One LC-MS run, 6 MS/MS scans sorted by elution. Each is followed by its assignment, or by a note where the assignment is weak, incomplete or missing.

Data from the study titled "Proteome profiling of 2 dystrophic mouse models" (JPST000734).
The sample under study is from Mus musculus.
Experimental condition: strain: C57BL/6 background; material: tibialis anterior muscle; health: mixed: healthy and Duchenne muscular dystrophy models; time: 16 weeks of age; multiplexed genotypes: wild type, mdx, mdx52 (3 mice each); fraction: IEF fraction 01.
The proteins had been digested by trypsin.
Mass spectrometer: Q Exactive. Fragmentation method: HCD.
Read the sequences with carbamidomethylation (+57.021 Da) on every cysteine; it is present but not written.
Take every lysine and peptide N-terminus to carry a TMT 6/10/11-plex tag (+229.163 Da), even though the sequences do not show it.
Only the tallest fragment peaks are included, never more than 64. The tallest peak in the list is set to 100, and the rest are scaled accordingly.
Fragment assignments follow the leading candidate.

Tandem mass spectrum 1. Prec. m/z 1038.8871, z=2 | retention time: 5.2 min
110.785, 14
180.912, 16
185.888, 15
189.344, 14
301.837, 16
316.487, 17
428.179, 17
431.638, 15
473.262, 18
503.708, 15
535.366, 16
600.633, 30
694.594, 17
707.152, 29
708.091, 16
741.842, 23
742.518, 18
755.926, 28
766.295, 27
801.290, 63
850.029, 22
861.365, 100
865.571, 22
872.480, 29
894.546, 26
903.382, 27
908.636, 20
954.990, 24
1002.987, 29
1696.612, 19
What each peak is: no ion series assigned
Leading candidate: no peptide assigned

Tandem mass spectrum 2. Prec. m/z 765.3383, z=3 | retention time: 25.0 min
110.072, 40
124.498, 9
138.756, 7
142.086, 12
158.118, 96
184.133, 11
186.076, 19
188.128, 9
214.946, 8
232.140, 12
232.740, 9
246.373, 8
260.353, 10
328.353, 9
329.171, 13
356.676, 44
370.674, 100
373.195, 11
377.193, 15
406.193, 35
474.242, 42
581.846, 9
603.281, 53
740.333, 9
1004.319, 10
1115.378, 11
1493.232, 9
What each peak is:
y2 232.14
b2 474.24
b3 603.28
b4++ 370.67
b5++ 406.19
Imm-H 110.07
Leading candidate: EDEHAIYADENTNTDDGR [85%]
Taxon: Mus musculus
Order taken from the database: E1-D2, I6-D16, G17-R18

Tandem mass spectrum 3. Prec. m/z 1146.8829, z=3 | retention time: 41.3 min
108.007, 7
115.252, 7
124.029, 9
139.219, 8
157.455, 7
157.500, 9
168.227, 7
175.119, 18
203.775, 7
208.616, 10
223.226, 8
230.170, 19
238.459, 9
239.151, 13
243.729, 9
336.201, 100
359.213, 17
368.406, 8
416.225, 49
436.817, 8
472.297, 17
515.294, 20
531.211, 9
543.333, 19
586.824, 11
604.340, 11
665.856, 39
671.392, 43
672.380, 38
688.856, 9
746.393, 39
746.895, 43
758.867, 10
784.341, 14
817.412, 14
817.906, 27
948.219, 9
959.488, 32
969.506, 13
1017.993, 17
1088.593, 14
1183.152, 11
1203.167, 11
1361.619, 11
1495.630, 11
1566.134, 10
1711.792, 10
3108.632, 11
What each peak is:
y1 175.12
y4 416.23
y4++ 208.62
y6 671.39
y6++ 336.20
y11++ 586.82
y13++ 665.86
y16++ 817.41
y21++ 1017.99
b1 359.21
b2 472.30
b3 543.33
b4 672.38
b7 959.49
y9-NH3 969.51
cleaved tag 230.17
Leading candidate: ELAEATDTQTDGTGADTSDASSVSLDVRPGSR [90%]
Taxon: Mus musculus
Order taken from the database: A5-D7, T8-D11, G12-D16, T17-D19, A20-S21, S22-D26, V27-R28, P29-S31

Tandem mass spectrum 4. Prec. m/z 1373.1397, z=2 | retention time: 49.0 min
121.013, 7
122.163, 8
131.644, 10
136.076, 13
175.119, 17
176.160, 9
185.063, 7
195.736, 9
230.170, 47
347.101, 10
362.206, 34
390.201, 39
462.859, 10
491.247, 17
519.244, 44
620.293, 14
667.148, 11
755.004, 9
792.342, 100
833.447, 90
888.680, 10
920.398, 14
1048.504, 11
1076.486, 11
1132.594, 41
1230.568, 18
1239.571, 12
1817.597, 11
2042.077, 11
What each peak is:
y1 175.12
y8 833.45
y11 1132.59
b1 390.20
b2 519.24
b3 620.29
b5 792.34
b6 920.40
b8 1076.49
a1 362.21
a2 491.25
internal CDA 347.10
Imm-Y 136.08
cleaved tag 230.17
Leading candidate: CETGDQGVYVCDALDAQTSASLR [90%]
Taxon: Mus musculus
Order taken from the database: G4-D5, G7-V8, Y9-D12, A13-D15, A16-L22

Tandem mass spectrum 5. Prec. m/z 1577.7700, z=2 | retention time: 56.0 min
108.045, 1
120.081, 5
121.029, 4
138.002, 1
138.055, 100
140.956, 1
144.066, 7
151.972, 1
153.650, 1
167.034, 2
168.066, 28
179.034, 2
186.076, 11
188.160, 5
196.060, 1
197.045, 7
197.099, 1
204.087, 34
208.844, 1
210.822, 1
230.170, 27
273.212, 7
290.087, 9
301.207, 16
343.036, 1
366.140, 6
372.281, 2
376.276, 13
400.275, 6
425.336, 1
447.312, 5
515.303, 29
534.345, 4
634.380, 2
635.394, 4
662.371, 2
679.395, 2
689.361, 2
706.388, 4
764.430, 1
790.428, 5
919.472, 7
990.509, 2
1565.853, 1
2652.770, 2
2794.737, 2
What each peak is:
y1 376.28
y2 447.31
y3 534.35
y4 635.39
y5 764.43
b1 301.21
b2 400.28
b3 515.30
b4 662.37
b5 790.43
b6 919.47
b7 990.51
a1 273.21
a2 372.28
a4 634.38
Imm-F 120.08
cleaved tag 230.17
Leading candidate: AVDFQEAQSYADDNSLLFM(ox)ETSAK [99%]
Taxon: Mus musculus
Order taken from the database: Q8-M19

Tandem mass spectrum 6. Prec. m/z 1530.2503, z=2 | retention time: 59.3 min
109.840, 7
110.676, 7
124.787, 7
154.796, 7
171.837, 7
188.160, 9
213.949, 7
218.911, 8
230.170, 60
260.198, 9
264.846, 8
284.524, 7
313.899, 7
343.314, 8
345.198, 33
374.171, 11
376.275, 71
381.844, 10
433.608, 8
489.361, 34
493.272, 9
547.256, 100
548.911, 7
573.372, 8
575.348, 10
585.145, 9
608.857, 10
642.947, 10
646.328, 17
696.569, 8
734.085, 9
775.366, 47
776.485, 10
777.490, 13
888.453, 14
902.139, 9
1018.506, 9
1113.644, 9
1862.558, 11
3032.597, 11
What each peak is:
y1 376.28
y2 489.36
y4 776.49
b1 345.20
b3 547.26
b4 646.33
b5 775.37
b6 888.45
internal PFE 374.17
cleaved tag 230.17
Leading candidate: DSDVELECEVM(ox)GTTPFEVTWLK [90%]
Taxon: Mus musculus
Order taken from the database: S2-D3, E7-V18, T19-W20